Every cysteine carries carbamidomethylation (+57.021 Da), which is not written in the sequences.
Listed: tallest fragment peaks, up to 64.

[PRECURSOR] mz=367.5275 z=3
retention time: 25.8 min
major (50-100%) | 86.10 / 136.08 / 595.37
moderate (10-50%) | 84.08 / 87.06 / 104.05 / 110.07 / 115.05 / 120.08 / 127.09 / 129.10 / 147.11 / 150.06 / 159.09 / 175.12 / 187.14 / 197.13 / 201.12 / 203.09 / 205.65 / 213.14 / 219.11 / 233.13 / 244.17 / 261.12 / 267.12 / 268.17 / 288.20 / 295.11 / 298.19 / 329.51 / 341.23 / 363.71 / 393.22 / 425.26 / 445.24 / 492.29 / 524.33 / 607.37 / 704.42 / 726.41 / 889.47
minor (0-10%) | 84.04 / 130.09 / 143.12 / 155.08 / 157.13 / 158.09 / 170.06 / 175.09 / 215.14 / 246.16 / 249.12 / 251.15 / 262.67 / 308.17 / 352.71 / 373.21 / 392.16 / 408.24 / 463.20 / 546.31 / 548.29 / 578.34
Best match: GGPYMAVHLR (high)
Modified residues: none | Molecular formula: C49H77N15O12S | Monoisotopic mass: 1099.5597 Da | Precursor mass error: +0.9 ppm | Cleavages seen: 8 of 9 | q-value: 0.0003 | From protein: GDP-fucose protein O-fucosyltransferase 2 (M513_01397, A0A085MKI1) | Position in protein: 267-276 | Residues whose order the peaks leave open: none
Fragment ions: 175.12 is y1 +R, 288.20 is y2 +L, 425.26 is y3 +H, 213.14 is y3++, 524.33 is y4 +V, 262.67 is y4++, 595.37 is y5 +A, 298.19 is y5++, 726.41 is y6 +M, 363.71 is y6++, 889.47 is y7 +Y, 445.24 is y7++, 329.51 is y8+++ +P, 115.05 is b2 +GG, 158.09 is y1-NH3, 408.24 is y3-NH3, 578.34 is y5-NH3, 87.06 is a2, 127.09 is internal-GP-CO, 155.08 is internal-GP, 175.09 is internal-MA-CO, 203.09 is internal-MA, 233.13 is internal-PY-CO, 251.15 is internal-HL, 261.12 is internal-PY, 267.12 is internal-YM-CO, 295.11 is internal-YM, 308.17 is internal-AVH, 392.16 is internal-PYM, 463.20 is internal-PYMA, 86.10 is Imm-L/I, 104.05 is Imm-M, 110.07 is Imm-H, 136.08 is Imm-Y

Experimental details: Organism(s): Trichuris suis. Protein digestion was performed with trypsin. Spectrometer: Q Exactive.